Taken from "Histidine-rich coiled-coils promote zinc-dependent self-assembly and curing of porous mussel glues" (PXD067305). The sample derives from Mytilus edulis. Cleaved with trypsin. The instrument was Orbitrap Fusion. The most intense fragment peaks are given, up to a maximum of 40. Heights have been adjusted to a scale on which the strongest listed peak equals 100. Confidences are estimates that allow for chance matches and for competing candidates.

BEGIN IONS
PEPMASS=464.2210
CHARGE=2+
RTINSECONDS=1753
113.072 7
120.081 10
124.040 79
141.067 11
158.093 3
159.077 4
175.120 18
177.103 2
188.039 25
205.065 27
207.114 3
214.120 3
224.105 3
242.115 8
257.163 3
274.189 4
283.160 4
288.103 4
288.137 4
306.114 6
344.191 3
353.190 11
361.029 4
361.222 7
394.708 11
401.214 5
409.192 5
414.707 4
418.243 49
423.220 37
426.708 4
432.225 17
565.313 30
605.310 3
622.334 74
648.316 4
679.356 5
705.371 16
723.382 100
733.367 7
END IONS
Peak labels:
mz,ion
175.12,y1
274.19,y2
361.22,y3
418.24,y4
565.31,y5
283.16,y5++
622.33,y6
723.38,y7
205.07,b2
306.11,b3
158.09,y1-NH3
257.16,y2-NH3
344.19,y3-NH3
401.21,y4-NH3
605.31,y6-NH3
705.37,y7-H2O
353.19,y7-H2O++
426.71,y8-H2O++
141.07,b2-CH4SO
242.12,b3-CH4SO
288.10,b3-H2O
432.23,precursor-CH4SO++
159.08,internal TG
120.08,Imm-F
What it could be:
* GM(ox)TGFGSVR: secure, 99%
Mods: oxidation on M2
Calculated mass: 926.4280 Da
Error: -0.6 ppm
Cleavages seen: 7 of 8
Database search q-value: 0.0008
Measured neutral mass: 926.427 Da